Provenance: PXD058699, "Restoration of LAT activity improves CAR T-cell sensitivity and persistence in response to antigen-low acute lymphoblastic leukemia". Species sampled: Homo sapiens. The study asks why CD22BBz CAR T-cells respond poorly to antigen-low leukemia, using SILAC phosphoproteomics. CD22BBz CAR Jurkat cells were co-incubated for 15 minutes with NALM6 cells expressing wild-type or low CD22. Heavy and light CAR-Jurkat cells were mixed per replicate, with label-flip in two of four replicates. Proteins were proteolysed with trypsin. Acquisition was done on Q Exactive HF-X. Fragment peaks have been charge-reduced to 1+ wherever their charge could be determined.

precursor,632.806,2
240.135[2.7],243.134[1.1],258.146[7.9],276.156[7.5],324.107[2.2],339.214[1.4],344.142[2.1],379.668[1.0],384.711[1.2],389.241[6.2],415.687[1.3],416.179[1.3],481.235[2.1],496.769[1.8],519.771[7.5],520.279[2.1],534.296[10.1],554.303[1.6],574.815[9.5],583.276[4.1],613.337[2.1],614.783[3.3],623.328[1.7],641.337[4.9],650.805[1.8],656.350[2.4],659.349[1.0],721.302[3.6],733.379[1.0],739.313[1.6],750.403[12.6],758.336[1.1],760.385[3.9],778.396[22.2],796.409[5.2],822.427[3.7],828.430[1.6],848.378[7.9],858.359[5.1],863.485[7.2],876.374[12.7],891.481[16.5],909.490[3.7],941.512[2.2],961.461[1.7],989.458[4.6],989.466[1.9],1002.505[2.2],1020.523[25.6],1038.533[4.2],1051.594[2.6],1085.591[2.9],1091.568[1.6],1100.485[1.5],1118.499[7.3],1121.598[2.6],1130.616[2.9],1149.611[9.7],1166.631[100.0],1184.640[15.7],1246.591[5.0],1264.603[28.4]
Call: RS[Phospho]LTNSHLEK
Conf.: 99%
Elemental formula: C49H86N17O20P
Theoretical neutral mass: 1263.5973 Da
Intensity explained: 42%
Bonds covered: 7 of 9
From protein: Sodium-coupled neutral amino acid symporter 1 (SLC38A1, Q9H2H9)
Protein's organism: Homo sapiens
Precursor neutral mass: 1263.597 Da
Order taken from the database: R1-S2, T4-N5
Peak assignments: 258.146 is y2-H2O, 276.156 is y2, 324.107 is b2, 339.214 is b3-H3PO4, 389.241 is y3, 554.303 is b5-H3PO4, 613.337 is y5, 641.337 is b6-H3PO4, 721.302 is b6-H2O, 739.313 is b6, 778.396 is b7-H3PO4, 828.430 is y7, 848.378 is a7, 858.359 is b7-H2O, 876.374 is b7, 891.481 is b8-H3PO4, 941.512 is y8, 961.461 is a8, 989.458 is b8, 1020.523 is b9-H3PO4, 1100.485 is b9-H2O, 1118.499 is b9, 1264.603 is precursor